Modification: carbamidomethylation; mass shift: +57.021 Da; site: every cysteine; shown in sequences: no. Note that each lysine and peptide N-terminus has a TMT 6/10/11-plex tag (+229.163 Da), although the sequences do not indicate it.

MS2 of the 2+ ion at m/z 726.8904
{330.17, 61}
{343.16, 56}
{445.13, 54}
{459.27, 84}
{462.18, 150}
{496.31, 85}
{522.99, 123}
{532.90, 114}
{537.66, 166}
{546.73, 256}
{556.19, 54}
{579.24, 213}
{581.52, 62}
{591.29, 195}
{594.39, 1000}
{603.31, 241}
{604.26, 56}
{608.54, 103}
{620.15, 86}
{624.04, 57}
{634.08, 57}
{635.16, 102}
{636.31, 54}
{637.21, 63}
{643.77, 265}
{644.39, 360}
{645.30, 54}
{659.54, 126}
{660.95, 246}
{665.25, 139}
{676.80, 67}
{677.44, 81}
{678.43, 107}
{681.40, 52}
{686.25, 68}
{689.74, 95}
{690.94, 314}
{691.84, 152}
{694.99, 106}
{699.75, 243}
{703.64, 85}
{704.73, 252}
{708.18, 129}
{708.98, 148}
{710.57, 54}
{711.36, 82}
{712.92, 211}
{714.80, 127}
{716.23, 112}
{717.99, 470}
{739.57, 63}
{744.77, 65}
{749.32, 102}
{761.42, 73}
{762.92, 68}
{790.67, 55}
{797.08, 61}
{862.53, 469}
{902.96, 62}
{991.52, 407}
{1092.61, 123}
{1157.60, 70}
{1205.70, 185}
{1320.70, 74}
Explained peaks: 462.18 y(4), 591.29 y(5), 678.43 b(4), 749.32 b(5), 862.53 b(6), 991.52 b(7), 1092.61 b(8), 1205.70 b(9), 1320.70 b(10), 343.16 y(3)-H2O, 445.13 y(4)-NH3, 686.25 y(6)-H2O, 579.24 a(3), 717.99 p-H2O²⁺
Peptide matches:
1) TYLAALETLDN: 99%
Calculated monoisotopic mass: 1451.7711 Da | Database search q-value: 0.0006 | Measured neutral mass: 1451.766 Da | Cleavage: one end was not made by the enzyme

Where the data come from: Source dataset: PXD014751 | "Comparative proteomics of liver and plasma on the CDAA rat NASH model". Origin (species): Rattus norvegicus. Sample conditions: strain: Han Wistar (RjHan:WI); time: 12 weeks on diet; diet: CDAA and CSAA animals mixed in one TMT plex. The proteins were cleaved with trypsin. The peptide ions were fragmented by CID; the mass spectrometer was Orbitrap Fusion Lumos. MS2 resolution: low (0.5 m/z tolerance).